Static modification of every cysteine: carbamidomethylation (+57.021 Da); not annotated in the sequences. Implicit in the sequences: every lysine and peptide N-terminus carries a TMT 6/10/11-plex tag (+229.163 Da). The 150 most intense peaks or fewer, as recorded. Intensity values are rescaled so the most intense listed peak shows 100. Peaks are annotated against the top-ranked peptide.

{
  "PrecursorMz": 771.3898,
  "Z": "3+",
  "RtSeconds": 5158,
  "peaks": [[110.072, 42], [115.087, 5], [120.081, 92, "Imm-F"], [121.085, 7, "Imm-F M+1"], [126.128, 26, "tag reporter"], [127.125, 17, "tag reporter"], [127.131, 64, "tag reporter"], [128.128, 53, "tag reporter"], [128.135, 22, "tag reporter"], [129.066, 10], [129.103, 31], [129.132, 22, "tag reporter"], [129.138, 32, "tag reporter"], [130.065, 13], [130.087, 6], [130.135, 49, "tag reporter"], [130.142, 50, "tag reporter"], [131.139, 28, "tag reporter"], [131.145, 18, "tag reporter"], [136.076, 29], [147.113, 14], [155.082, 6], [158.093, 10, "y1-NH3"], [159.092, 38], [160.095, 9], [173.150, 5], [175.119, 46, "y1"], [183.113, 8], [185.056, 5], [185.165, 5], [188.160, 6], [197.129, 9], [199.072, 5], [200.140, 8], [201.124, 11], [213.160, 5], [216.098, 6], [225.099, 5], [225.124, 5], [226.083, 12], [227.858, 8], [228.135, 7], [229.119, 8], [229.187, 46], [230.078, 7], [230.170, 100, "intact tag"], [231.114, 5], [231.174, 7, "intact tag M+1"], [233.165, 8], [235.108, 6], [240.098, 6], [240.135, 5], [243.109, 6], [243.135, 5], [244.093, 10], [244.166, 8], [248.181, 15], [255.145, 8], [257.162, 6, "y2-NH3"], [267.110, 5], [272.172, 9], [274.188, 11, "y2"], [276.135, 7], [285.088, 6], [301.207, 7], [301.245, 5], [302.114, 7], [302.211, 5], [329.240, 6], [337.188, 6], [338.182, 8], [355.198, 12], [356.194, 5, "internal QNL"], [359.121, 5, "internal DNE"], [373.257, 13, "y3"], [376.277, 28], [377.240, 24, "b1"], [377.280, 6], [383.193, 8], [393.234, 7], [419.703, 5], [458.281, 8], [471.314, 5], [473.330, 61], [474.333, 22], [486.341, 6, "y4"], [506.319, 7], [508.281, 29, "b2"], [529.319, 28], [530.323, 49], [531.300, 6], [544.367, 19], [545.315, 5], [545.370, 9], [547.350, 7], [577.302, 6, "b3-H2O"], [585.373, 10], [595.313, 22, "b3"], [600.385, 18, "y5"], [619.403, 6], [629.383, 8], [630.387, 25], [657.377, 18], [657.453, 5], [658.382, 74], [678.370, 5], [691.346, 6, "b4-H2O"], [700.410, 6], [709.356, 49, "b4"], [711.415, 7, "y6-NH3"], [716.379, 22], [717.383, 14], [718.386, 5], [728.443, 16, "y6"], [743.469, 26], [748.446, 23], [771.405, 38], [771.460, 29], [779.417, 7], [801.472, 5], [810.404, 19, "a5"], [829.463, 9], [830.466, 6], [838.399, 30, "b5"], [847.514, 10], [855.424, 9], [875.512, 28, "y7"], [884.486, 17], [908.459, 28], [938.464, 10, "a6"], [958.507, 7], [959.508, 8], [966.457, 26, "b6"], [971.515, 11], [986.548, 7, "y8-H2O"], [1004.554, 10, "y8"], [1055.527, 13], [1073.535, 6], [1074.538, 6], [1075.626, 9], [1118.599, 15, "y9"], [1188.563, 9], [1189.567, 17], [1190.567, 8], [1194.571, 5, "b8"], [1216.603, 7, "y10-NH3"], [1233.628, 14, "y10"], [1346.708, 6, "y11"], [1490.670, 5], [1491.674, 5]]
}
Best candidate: FMSNEQLDNEFQNLVVR
Certainty: very strong
Modified residues: only the fixed ones | Calculated mass: 2311.1470 Da | Precursor mass error: +0.3 ppm | Explained intensity: 44% | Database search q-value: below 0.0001 | Protein's organism: Drosophila melanogaster

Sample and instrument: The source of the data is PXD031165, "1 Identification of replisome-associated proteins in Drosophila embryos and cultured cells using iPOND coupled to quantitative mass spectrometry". This sample is of Drosophila melanogaster origin. Experimental condition: extract: iPOND streptavidin pull-down of EdU-labelled nascent chromatin; multiplexed conditions: EdU pulse and thymidine chase replicates. The protease here was trypsin. Fragmentation = HCD.